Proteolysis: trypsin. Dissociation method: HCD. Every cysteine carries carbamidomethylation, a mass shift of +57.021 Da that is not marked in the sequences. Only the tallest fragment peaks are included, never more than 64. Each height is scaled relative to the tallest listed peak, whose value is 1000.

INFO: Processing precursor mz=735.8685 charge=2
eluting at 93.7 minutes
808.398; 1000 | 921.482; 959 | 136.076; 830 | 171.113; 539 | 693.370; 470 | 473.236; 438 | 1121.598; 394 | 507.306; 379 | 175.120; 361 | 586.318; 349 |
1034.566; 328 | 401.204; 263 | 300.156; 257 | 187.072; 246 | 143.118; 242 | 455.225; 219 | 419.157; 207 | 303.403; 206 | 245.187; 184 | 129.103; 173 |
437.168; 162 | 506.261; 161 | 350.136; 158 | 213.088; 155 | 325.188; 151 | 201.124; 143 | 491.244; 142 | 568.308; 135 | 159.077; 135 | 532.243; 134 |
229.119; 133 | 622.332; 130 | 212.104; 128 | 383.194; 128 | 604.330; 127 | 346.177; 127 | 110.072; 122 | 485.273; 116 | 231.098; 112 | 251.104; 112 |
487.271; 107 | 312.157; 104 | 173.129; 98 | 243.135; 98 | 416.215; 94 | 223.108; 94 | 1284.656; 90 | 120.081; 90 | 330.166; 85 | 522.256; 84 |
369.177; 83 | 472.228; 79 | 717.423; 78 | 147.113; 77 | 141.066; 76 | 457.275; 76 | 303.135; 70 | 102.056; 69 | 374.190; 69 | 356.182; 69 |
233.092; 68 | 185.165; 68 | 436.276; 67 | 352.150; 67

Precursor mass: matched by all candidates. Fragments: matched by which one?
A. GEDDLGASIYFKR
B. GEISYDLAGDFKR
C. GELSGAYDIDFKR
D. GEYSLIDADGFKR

D (GEYSLIDADGFKR).

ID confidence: confident, 99%
Peak annotations: 102.056 [Imm-E], 120.081 [Imm-F], 136.076 [Imm-Y], 159.077 [a2], 173.129 [int(SL-CO)], 175.120 [y1], 187.072 [b2], 201.124 [int(SL)], 223.108 [int(YS-CO)], 229.119 [int(ID)], 233.092 [int(YS-H2O)], 251.104 [int(YS)], 300.156 [int(IDA)], 350.136 [b3], 419.157 [b4-H2O], 437.168 [b4], 507.306 [y4], 532.243 [b5-H2O], 622.332 [y5], 693.370 [y6], 808.398 [y7], 921.482 [y8], 1034.566 [y9], 1121.598 [y10], 1284.656 [y11]